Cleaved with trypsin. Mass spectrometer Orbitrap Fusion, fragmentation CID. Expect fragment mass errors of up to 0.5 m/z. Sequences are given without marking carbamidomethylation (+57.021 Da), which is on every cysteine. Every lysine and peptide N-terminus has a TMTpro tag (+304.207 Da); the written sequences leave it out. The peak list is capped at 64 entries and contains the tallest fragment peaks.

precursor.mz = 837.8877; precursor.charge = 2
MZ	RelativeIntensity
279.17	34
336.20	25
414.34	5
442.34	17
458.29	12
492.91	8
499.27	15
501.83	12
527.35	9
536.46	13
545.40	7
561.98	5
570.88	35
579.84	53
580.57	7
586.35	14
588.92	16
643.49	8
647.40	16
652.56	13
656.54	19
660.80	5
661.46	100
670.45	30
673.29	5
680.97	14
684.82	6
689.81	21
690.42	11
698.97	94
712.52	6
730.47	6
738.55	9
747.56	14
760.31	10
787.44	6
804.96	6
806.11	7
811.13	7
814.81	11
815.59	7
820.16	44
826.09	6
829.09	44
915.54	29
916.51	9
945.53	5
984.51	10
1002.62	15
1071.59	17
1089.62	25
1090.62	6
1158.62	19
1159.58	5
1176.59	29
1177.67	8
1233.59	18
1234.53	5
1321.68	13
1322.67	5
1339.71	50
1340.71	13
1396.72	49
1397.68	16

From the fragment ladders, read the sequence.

Taking the precursor at m/z 837.8877 with its charge of 2+, we get a neutral mass of 1673.761 Da.

Start at 19.018 (water plus a proton) and follow the y series from the C-terminus:
y2 279.17: +260.15 = a gap consistent with E + M, or F + L/I, or L/I + M(+15.99), or P + Y
y3 336.20: +57.03 = G
y4 499.27: +163.07 = Y
y6 673.29: +174.02 = a mass that would fit S + S
y7 760.31: +87.02 = S
y9 945.53: +185.22 = a gap consistent with A + N, or G + Q
y(n) 1233.59: +288.06 = a gap consistent with C(+57.02) + Q
Difference between MH+ and the last y ion: 441.18 = H with the terminal +304.21

b series read N-terminus first; origin at a proton (1.007):
b1 442.34: +441.33 = H with the terminal +304.21
b(n) 643.49: +201.15 = a gap consistent with N + S
b(n) 730.47: +86.98 = S
b(n) 787.44: +56.97 = G
b(n) 915.54: +128.10 = Q
b(n) 1002.62: +87.08 = S
b(n) 1089.62: +87.00 = S
b(n) 1339.71: +250.09 = a gap consistent with H + L/I, or S + Y
b(n) 1396.72: +57.01 = G
From the last b ion to the whole peptide (MH+ - H2O): 260.04 = a gap consistent with E + M, or F + L/I, or L/I + M(+15.99), or P + Y

b 1089.62 plus y 499.27 differs from the neutral mass plus two protons by 86.89 = S

Putting the steps together: H<gap 201.15>SGQSSSYG<gap 260.15>. This is not a full sequence.

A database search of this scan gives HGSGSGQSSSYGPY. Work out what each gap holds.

GSG accounts for the 201.15 gap (calc. 201.075).
PY accounts for the 260.15 gap (calc. 260.116).
Its calculated mass is 1673.761 Da, and the precursor gives 1673.761.

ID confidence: very high
Explained peaks: y2 (279.17); y3 (336.20); a1 (414.34); b1 (442.34); b7++ (458.29); y4 (499.27); b8++ (501.83); b9++ (545.40); y5 or b3 (586.35); b10++ (588.92); b4 (643.49); b11++ (670.45); y6 (673.29); b12++ (698.97); b5-H2O (712.52); b5 (730.47); b13++ (747.56); y7 (760.31); b6 (787.44); prec-H2O++ (829.09); b7 (915.54); b7 isotope (916.51); y9 (945.53); b8-H2O (984.51); b8 (1002.62); b9-H2O (1071.59); b9 (1089.62); b9 isotope (1090.62); b10-H2O (1158.62); y12 or b10 (1176.59); y13 (1233.59); y13 isotope (1234.53); b11-H2O (1321.68); b11 (1339.71); b11 isotope (1340.71); b12 (1396.72); b12 isotope (1397.68)